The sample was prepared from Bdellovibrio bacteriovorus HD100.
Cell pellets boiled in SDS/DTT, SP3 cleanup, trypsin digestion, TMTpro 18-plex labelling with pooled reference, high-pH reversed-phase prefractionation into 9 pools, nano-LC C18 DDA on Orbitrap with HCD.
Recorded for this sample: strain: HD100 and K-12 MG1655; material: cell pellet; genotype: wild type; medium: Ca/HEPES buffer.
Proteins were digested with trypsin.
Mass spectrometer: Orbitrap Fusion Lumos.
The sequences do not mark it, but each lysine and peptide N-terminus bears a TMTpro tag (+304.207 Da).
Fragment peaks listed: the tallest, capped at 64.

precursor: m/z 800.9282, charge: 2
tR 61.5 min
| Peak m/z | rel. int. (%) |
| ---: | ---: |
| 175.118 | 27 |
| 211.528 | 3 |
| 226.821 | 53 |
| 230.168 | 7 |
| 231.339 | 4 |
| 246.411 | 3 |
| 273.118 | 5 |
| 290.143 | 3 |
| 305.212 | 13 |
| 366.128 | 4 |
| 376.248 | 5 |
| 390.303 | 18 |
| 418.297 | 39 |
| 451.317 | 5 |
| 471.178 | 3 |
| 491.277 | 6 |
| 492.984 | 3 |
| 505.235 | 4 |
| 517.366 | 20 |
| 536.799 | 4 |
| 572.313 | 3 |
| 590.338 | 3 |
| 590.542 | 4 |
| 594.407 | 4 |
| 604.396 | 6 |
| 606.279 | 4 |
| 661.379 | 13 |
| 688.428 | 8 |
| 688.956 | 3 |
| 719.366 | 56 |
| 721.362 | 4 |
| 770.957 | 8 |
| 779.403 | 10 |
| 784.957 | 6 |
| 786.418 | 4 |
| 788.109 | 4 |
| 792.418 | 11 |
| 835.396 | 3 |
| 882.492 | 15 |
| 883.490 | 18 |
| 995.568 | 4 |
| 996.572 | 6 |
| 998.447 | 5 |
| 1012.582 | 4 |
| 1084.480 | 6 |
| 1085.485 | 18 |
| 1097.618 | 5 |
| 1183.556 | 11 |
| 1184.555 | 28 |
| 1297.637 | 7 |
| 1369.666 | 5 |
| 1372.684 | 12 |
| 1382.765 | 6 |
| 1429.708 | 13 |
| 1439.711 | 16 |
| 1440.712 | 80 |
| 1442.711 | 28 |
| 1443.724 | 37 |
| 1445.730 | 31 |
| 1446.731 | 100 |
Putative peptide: IVSYDLTSQDR
Estimated confidence: 99%
Modifications: only the fixed ones | Formula: C63[13C]7H114N16[15N]2O24 | Precursor error: -0.7 ppm | Intensity explained: 29% | Backbone bonds with an ion: 8 of 10 | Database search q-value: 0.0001 | From protein: Flagellar motor switch protein FliM (fliM, Q6MI46) | Protein positions: 43-53 | Organism: Bdellovibrio bacteriovorus | Order not shown by the fragments: Y4-D5, S8-Q9
What each peak is: 175.118: y1; 273.118: y2-NH3; 290.143: y2; 305.212: intact tag; 366.128: int. SYD; 390.303: a1; 418.297: b1; 505.235: y4; 517.366: b2; 604.396: b3; 606.279: y5; 719.366: y6; 792.418: precursor-NH3²⁺; 882.492: b5; 995.568: b6; 1084.480: y9; 1183.556: y10